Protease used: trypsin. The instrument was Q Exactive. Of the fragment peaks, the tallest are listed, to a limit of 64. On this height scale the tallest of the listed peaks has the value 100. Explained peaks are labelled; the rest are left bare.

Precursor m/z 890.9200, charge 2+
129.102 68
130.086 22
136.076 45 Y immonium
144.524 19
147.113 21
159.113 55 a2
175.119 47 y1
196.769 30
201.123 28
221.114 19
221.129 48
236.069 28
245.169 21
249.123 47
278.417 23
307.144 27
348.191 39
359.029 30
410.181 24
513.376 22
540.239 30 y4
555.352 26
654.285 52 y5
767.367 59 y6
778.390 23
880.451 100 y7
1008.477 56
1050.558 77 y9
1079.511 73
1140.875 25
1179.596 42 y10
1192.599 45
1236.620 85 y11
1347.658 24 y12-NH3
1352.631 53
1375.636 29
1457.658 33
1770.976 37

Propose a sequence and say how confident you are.
  SVDDQGEGLLLNSYDR (firm, 99%)